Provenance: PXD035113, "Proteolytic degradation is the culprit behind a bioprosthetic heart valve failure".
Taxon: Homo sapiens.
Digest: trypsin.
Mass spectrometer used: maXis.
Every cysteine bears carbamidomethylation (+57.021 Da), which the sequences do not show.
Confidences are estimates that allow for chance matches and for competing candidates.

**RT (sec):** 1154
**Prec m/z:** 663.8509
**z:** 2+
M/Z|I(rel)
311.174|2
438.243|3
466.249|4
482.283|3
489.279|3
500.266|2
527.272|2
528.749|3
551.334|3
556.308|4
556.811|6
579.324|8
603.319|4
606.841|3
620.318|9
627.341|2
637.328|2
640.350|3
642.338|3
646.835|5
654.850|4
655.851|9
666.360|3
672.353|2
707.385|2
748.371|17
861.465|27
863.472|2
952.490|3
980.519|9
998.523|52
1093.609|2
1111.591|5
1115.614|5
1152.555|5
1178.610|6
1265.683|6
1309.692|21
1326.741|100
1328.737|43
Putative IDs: {"NTLHLQMNSLR": "99%"}
Precursor mass error: -0.1 ppm
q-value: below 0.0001
Protein match: Probable non-functional immunoglobulin heavy variable 3-38-3 (IGHV3-38-3, P0DTE1)
Location: 94-104
Precursor neutral mass: 1325.687 Da
Stretches of unproven order: N8-R11
Interpreted peaks:
b3-H2O: 311.174
b4: 466.249
y4: 489.279
a5: 551.334
y9++: 556.308
b5: 579.324
y10++: 606.841
y5: 620.318
precursor-H2O++: 654.850
b6: 707.385
y6: 748.371
y7: 861.465
y8-H2O: 980.519
y8: 998.523
y9-H2O: 1093.609
y9: 1111.591